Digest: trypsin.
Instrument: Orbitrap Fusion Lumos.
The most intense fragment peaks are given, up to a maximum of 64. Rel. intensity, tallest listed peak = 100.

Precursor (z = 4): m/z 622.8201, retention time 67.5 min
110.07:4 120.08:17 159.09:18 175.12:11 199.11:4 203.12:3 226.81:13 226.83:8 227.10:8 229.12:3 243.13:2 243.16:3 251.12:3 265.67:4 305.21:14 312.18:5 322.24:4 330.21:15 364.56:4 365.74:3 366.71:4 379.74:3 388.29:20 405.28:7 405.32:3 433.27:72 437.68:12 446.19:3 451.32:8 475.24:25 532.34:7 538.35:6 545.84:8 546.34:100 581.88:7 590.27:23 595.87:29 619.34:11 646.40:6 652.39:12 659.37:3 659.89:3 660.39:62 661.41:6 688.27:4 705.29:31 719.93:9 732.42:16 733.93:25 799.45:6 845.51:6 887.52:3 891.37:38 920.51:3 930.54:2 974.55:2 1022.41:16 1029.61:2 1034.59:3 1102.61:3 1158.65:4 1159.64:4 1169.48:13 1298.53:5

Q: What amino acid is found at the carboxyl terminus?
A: R = arginine.

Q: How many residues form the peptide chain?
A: It contains 14 residues.

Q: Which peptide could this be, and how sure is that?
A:
- [TMTpro]-QPEK[TMTpro]VEFMWDDYHR (99%)

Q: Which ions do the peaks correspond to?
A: 110.07 (imm(H)) | 120.08 (imm(F)) | 159.09 (imm(W)) | 175.12 (y1) | 199.11 (int(PE-CO)) | 227.10 (int(PE)) | 229.12 (int(VE)) | 305.21 (whole tag) | 312.18 (y2) | 405.28 (a1) | 433.27 (b1) | 437.68 (y6-NH3++) | 446.19 (y6++) | 475.24 (y3) | 546.34 (b4++) | 590.27 (y4) | 595.87 (b5++) | 659.37 (b3) | 660.39 (b6++) | 688.27 (y5-NH3) | 705.29 (y5) | 733.93 (b7++) | 799.45 (b8++) | 887.52 (int(PEK[TMTpro]VE)) | 891.37 (y6) | 1022.41 (y7) | 1034.59 (int(PEK[TMTpro]VEF)) | 1169.48 (y8) | 1298.53 (y9)
Probably mixed in: [TMTpro]-EQGLLEQINSK[TMTpro]/3 at m/z 623.03, with 451.32 (y1) | 538.35 (y2) | 619.34 (b3) | 652.39 (y3) | 732.42 (b4) | 845.51 (b5) | 974.55 (b6) | 1102.61 (b7)